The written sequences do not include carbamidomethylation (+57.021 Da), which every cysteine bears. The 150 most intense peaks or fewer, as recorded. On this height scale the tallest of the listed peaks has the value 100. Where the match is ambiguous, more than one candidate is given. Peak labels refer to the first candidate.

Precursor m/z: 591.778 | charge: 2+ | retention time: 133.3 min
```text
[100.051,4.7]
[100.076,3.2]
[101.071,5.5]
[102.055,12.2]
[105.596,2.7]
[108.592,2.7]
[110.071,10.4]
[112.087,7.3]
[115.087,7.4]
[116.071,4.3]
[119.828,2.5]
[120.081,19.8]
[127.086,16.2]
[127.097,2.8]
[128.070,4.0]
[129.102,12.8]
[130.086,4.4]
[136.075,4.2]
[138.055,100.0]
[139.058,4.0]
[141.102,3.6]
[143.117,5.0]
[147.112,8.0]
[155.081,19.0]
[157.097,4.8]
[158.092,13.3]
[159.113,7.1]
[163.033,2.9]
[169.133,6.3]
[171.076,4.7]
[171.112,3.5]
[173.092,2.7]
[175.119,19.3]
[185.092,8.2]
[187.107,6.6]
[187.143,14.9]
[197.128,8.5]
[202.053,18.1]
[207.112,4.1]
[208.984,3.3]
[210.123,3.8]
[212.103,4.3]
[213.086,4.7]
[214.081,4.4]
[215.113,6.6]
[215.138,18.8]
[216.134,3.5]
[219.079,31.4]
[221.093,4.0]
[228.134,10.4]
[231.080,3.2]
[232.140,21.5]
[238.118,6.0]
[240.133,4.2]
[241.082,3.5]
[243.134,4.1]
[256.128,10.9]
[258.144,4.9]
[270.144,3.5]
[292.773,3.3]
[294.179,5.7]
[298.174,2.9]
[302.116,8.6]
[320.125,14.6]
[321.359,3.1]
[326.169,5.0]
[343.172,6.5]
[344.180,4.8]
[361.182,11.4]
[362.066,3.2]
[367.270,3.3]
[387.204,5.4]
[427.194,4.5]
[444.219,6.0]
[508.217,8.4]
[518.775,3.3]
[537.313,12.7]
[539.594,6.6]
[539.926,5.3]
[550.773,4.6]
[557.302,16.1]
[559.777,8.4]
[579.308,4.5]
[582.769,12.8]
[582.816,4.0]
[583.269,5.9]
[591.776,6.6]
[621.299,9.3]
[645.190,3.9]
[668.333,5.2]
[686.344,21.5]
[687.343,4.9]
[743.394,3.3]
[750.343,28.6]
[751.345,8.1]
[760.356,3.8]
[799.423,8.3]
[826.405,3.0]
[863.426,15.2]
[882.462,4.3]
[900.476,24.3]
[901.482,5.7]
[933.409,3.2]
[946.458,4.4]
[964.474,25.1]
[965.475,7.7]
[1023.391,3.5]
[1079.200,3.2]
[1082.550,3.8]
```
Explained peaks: y1 (175.119); y2 (232.140); y3 (361.182); y4 (508.217); y5 (621.299); y6 (750.343); y7 (863.426); y8 (964.474); b2 (219.079); b3 (320.125); y1-NH3 (158.092); y2-NH3 (215.113); y3-H2O (343.172); y4-CH4SO (444.219); y5-CH4SO (557.302); y6-CH4SO (686.344); y7-CH4SO (799.423); y8-CH4SO (900.476); y8-H2O (946.458); b2-CH4SO (155.081); b3-CH4SO (256.128); b3-H2O (302.116); b8-H2O (933.409); precursor-CH4SO^2+ (559.777); precursor-H2O^2+ (582.769); precursor^2+ (591.776); TIE-H2O internal (326.169); TIE internal (344.180); Imm-E (102.055); Imm-R-NH3 (112.087); precursor-H2O^2+ isotope (583.269); y6-CH4SO isotope (687.343); y6 isotope (751.345); y8-CH4SO isotope (901.482); y8 isotope (965.475)
Sequence: AM(+15.99)TIEIM(+15.99)EGR
Confidence: 99%
Modifications: oxidation on M2 and oxidation on M7
Calculated monoisotopic mass: 1181.5420 Da
Share of listed intensity explained: 45%
Cleavages seen: 8 of 9
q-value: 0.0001
Measured neutral mass: 1181.541 Da
Residues the ladder does not order: A1-M2

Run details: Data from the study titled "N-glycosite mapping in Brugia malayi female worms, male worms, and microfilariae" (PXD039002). The analysed material came from Brugia malayi. The study maps N-linked glycosylation sites across the proteome of the filarial parasite Brugia malayi at three host stages: adult female worms, adult male worms and microfilariae. Tryptic peptides were deglycosylated with PNGase F in 18O water, either without enrichment (total) or after Fbs1-GYR enrichment of N-glycopeptides. Each stage sample was a pooled lysate analysed in technical triplicate. Cleavage enzyme: trypsin. Acquisition instrument: Q Exactive.